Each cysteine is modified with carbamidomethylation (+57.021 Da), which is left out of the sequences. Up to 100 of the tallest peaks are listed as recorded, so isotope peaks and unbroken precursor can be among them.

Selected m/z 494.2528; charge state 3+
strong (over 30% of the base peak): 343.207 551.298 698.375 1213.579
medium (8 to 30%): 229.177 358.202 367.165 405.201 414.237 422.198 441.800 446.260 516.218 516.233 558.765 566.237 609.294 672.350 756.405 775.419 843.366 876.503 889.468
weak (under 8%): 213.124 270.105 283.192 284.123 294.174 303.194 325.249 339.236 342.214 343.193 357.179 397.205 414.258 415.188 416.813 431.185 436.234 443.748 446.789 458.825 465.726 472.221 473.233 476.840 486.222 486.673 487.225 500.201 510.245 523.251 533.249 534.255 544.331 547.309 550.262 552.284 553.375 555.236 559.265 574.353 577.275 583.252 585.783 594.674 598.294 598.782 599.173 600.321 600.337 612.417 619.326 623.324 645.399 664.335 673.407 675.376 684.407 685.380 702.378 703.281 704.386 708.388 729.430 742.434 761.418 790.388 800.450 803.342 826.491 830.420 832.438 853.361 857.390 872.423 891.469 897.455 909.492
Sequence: GPLPADTMFHAPAR
Confidence: confident, 99%
Bonds covered: 8 of 13
Measured neutral mass: 1479.737 Da
Fragment matches:
343.207 → y3
414.237 → y4
551.298 → y5
698.375 → y6
465.726 → y8 2+
523.251 → y9 2+
558.765 → y10 2+
1213.579 → y11
534.255 → b10 2+
550.262 → y10-NH3 2+
598.294 → y11-H2O 2+
598.782 → y11-NH3 2+
609.294 → b12-H2O 2+
284.123 → internal PAD
397.205 → internal LPAD
559.265 → y10 2+ iso1

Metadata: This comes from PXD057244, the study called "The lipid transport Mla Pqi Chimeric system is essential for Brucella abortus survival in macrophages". In terms of species, the sample is from Brucella abortus. Recorded for this sample: material: cell lysate; extract: Strep-tag affinity pull-down of MpcA (MagStrep XT beads). Digest: trypsin. Data were collected on timsTOF Pro.